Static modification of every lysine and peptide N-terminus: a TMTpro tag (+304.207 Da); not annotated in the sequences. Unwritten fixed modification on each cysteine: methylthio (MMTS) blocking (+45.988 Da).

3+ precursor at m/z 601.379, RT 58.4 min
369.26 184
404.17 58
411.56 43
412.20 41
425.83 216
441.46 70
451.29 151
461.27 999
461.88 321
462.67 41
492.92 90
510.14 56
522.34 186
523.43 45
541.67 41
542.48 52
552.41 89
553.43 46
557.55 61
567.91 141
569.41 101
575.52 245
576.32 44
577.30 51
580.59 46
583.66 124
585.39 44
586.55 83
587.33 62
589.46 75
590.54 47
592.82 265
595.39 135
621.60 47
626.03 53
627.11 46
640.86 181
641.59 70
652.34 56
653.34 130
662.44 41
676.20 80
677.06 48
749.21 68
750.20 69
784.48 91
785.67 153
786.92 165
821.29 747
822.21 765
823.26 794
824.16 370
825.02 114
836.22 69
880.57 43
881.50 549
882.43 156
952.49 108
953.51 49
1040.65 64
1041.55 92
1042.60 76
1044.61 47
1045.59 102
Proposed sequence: KIAPMMAK [99%]
PTMs: only the fixed ones; Chemical formula: C63[13C]21H147N13[15N]6O18S2; Matched intensity: 36%; Backbone bonds with an ion: 7 of 7; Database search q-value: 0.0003
What each peak is: {"461.27": "b3^2+", "881.50": "y5", "575.52": "b5^2+", "425.83": "b2^2+", "522.34": "y2", "369.26": "b1^2+", "640.86": "b6^2+", "882.43": "y5 M+1", "451.29": "y1", "595.39": "prec-18^3+", "653.34": "y3", "952.49": "y6", "784.48": "y4", "441.46": "y5^2+", "953.51": "y6 M+1", "523.43": "y2 M+1"}

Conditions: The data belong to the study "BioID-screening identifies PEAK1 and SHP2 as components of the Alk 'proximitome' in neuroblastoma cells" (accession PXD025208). Species of origin: Homo sapiens. Sample details: strain: neuroblastoma cell line expressing inducible ALK-BirA*; material: cells; extract: streptavidin pull-down of biotinylated proteins. Peptides were generated by digestion with trypsin. MS instrument: Orbitrap Fusion Lumos | fragmentation: CID. Fragment tolerance: 0.5 m/z.